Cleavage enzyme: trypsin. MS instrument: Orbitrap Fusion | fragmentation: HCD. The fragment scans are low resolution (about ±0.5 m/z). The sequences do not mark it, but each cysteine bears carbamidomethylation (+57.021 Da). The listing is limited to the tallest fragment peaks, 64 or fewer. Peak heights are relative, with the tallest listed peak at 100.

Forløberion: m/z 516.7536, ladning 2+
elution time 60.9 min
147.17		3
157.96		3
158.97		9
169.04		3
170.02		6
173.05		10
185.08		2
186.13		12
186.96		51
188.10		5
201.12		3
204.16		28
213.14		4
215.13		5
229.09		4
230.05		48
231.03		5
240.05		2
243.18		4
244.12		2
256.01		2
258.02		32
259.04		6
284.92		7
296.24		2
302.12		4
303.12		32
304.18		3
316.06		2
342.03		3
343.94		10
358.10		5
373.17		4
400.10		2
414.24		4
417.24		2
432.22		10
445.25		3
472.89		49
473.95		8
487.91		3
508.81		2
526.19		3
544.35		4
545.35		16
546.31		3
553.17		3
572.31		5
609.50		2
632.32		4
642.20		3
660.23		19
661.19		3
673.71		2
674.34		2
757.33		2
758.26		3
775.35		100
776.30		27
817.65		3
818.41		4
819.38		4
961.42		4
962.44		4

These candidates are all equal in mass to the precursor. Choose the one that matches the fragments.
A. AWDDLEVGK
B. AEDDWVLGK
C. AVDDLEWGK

AWDDLEVGK, candidate A. The matched b and y ions number 11 for A, 6 for B and 4 for C.

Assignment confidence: very strong, 99%
Marked peaks: 147.17 y1 | 204.16 y2 | 303.12 y3 | 432.22 y4 | 545.35 y5 | 660.23 y6 | 775.35 y7 | 961.42 y8 | 258.02 b2 | 373.17 b3 | 186.13 y2-H2O | 414.24 y4-H2O | 757.33 y7-H2O | 758.26 y7-NH3 | 240.05 b2-H2O | 230.05 a2 | 158.97 imm W | 546.31 y5 M+1 | 661.19 y6 M+1 | 776.30 y7 M+1